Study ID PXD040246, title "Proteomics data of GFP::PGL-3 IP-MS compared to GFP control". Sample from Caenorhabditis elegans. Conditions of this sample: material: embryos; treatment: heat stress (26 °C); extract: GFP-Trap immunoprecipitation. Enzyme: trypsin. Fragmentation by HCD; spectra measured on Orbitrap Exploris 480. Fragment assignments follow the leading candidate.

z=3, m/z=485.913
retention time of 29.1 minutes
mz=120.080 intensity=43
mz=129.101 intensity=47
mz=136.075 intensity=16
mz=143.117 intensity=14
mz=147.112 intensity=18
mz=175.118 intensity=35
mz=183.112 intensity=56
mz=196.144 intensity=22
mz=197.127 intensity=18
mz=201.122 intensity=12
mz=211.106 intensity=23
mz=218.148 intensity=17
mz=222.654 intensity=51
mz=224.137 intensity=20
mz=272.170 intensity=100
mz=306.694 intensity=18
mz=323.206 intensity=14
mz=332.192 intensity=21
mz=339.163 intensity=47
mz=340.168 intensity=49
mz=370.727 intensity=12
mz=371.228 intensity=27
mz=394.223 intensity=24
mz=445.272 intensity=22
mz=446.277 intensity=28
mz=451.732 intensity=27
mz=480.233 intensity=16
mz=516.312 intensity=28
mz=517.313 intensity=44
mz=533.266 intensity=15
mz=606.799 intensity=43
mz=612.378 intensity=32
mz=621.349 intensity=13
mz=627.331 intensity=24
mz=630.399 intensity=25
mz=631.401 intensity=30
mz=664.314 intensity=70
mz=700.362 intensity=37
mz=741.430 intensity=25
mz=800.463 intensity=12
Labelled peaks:
mz,ion
120.080,Imm-F
136.075,Imm-Y
175.118,y(1)
222.654,y(3)++
394.223,y(6)++
451.732,y(7)++
480.233,parent-NH3+++
533.266,y(8)++
606.799,y(9)++
664.314,y(10)++
Candidates:
1. KDFYDEVDIRR (prob. 0.99)
PTMs: none
Intensity explained: 28%
Bond coverage: 7 of 10
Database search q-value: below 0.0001
Source protein: Translation initiation factor eIF2B subunit epsilon (eif-2bepsilon, Q18994)
Protein positions: 196-206
Neutral mass: 1454.717 Da
Order not fixed by the main ion series: E6-D8, I9-R10